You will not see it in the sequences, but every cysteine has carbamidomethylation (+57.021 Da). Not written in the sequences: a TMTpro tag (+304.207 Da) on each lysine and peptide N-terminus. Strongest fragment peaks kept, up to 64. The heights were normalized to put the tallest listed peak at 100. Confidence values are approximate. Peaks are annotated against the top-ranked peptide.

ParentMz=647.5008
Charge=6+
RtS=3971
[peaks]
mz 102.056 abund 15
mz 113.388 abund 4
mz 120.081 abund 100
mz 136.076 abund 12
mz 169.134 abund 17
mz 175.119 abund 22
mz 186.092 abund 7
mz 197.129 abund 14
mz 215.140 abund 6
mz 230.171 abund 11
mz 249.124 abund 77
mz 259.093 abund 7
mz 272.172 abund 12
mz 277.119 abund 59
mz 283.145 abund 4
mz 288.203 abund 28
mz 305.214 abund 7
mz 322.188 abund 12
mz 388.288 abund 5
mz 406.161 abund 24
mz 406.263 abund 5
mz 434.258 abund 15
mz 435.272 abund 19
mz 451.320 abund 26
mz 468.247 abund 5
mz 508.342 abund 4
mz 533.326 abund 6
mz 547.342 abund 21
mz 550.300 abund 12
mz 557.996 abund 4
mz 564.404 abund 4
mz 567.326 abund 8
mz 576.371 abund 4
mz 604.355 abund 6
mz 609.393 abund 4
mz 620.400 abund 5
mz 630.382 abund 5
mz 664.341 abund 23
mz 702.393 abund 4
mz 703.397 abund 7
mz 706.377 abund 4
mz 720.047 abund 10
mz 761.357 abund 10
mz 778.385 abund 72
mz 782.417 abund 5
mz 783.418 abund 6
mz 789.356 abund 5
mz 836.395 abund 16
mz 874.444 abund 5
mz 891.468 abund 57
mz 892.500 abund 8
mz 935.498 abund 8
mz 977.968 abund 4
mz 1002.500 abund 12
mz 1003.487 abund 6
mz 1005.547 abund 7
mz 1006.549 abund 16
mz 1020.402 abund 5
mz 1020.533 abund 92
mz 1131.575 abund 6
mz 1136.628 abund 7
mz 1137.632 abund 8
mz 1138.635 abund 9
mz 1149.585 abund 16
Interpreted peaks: 451.320 -> y1+ +K, 935.498 -> y5+, 468.247 -> y5++, 977.968 -> y14++, 406.263 -> b1+ +T, 836.395 -> b5+, 1131.575 -> b8+ +VPV, 102.056 -> imm(E), 305.214 -> intact tag
Rank 1: TAEDDVPVSTTIPVPVSESVVEHDHPEEEK
Match probability: 60%
Competing matches: none close
Neutral mass: 3878.961 Da

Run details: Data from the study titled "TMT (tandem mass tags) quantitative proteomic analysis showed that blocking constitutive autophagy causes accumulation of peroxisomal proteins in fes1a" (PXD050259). The specimen is from Arabidopsis thaliana. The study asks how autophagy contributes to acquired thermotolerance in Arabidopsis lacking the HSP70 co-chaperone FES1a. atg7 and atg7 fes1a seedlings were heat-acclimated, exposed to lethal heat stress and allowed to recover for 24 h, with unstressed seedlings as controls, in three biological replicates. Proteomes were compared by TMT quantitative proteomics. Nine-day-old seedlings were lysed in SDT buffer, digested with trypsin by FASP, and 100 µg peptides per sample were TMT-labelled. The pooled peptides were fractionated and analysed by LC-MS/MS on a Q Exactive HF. Conditions of this sample: material: seedlings; medium: MS solid medium. Proteins were subjected to digestion with trypsin. The mass spectrometer used was Q Exactive HF, with HCD as the fragmentation method.